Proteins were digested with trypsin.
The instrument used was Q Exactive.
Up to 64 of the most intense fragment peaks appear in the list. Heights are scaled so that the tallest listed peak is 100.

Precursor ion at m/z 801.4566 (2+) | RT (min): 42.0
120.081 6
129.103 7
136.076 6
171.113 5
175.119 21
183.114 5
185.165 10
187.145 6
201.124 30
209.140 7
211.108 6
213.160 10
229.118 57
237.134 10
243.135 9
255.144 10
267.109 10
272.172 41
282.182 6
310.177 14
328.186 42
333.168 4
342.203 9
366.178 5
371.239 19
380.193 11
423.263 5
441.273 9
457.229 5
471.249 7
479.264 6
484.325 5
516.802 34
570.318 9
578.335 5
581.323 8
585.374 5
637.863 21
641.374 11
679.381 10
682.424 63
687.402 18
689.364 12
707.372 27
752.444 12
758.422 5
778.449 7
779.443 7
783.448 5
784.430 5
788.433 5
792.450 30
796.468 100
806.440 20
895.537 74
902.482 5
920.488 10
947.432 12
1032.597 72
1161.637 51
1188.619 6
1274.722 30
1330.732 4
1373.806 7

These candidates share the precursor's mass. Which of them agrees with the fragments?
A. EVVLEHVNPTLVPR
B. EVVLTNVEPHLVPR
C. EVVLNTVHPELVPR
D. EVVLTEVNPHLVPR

Option A. Matched b and y ions stand at 23 for A, 14 for B, 14 for C and 14 for D.

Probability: 0.99
Interpreted peaks: 175.119 (y1+); 185.165 (int(VL-CO)); 201.124 (a2+); 209.140 (int(HV-CO)); 211.108 (b2-H2O+); 213.160 (int(VL)); 229.118 (b2+); 237.134 (int(HV)); 243.135 (int(LE)); 255.144 (y2-NH3+); 267.109 (int(EH)); 272.172 (y2+); 310.177 (b3-H2O+); 328.186 (b3+); 342.203 (int(VLE)); 366.178 (int(EHV)); 371.239 (y3+); 380.193 (int(LEH)); 423.263 (b4-H2O+); 441.273 (b4+); 479.264 (int(VLEH)); 484.325 (y4+); 516.802 (y9++); 570.318 (b5+); 581.323 (y10++); 585.374 (y5+); 637.863 (y11++); 679.381 (a6+); 682.424 (y6+); 687.402 (y12++); 689.364 (b6-H2O+); 707.372 (b6+); 778.449 (a7+); 779.443 (y7-NH3+); 788.433 (b7-H2O+); 792.450 (prec-H2O++); 796.468 (y7+); 806.440 (b7+); 895.537 (y8+); 902.482 (b8-H2O+); 920.488 (b8+); 1032.597 (y9+); 1161.637 (y10+); 1274.722 (y11+); 1330.732 (b12+)